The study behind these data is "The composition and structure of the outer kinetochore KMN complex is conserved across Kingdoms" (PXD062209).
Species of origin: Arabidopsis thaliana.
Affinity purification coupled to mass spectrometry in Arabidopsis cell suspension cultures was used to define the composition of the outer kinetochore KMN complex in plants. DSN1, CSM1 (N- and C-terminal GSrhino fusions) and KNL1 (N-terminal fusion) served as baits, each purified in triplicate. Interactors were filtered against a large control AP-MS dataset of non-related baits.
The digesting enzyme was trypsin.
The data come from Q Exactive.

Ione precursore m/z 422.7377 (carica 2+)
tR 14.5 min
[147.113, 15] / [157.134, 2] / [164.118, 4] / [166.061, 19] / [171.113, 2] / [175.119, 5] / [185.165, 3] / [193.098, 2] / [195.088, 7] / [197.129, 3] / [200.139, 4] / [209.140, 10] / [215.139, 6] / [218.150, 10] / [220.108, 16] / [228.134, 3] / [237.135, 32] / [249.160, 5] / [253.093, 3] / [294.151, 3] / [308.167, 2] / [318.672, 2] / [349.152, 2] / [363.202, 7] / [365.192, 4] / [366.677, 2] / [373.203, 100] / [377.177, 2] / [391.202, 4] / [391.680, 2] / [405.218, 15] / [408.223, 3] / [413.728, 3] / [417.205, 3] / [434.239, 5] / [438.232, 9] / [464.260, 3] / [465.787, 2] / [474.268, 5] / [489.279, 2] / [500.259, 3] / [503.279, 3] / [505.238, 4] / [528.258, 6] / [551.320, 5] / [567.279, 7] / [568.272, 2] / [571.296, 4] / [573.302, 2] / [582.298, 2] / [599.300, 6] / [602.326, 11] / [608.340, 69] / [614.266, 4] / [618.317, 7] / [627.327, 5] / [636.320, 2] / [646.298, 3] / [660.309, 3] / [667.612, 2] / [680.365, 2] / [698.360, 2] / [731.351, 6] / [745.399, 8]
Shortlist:
1. VHGLGYAK (high)
Mods: none | Chemical formula: C39H61N11O10 | Monoisotopic mass: 843.4603 Da | Protein: (thale cress) hypothetical protein (At3g52220, A0A384L4L6) | Residues: 127-134 | Stretches of unproven order: none
Fragment assignments: y1 = 147.11, GL internal = 171.11, HG internal = 195.09, y2-H2O = 200.14, a2 = 209.14, y2 = 218.15, GLG internal = 228.13, b2 = 237.14, b3 = 294.15, y3-H2O = 363.20, HGLG internal = 365.19, y7²⁺ = 373.20, parent-H2O²⁺ = 413.73, y4 = 438.23, b5 = 464.26, y5 = 551.32, y6 = 608.34, b6 = 627.33, b7 = 698.36, y7 = 745.40